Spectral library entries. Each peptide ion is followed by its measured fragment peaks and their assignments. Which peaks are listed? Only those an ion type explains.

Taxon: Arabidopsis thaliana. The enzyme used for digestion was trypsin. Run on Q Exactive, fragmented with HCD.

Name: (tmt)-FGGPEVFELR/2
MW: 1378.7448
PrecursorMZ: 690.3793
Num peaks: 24
120.081 32 imm F
158.093 14 y1-NH3
175.119 62 y1
230.170 88 tag ion
271.176 16 y2-NH3
277.118 9 internal-FE
288.202 100 y2
349.242 21 a1
377.237 30 b1
434.258 15 b2
491.280 22 b3
663.381 25 y5
681.369 18 precursor-H2O 2+
717.377 86 b5
788.451 22 a6
816.446 72 b6
889.479 17 y7
935.518 6 a7
946.494 16 y8
963.517 35 b7
1003.523 64 y9
1064.563 14 a8
1092.554 77 b8
1205.620 21 b9
Match confidence: almost certain

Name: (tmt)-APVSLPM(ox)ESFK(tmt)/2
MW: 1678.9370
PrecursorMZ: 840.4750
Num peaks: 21
230.170 49 tag ion
273.212 19 a1
284.160 5 internal-PVS
301.207 35 b1
376.275 18 y1
469.334 4 a3
492.260 7 y6 2+
497.330 8 b3
523.345 5 y2
584.361 20 b4
610.377 10 y3
669.454 8 a5
697.441 20 b5
739.416 6 y4
808.476 100 precursor-CH4SO 2+
919.507 54 y6-CH4SO
983.504 16 y6
1032.589 5 y7-CH4SO
1119.624 8 y8-CH4SO
1315.741 22 y10-CH4SO
1379.752 5 y10
Match confidence: almost certain

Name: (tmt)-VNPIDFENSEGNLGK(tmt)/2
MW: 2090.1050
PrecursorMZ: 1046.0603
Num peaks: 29
230.170 100 tag ion
301.243 38 a1
326.170 6 internal-PID
329.238 61 b1
376.275 22 y1
415.286 16 a2
433.297 43 y2
440.215 5 internal-NPID
443.281 95 b2
540.335 14 b3
546.381 21 y3
625.423 14 a4
643.397 4 y4-NH3
653.419 22 b4
660.424 8 y4
717.446 39 y5
768.445 88 b5
846.488 14 y6
915.516 13 b6
933.520 21 y7
1030.546 6 y8-NH3
1037.058 12 precursor-H2O 2+
1037.549 43 precursor-NH3 2+
1158.598 10 b8
1176.606 13 y9
1306.647 5 y10-NH3
1323.673 27 y10
1374.668 4 b10
1438.703 9 y11
Match confidence: almost certain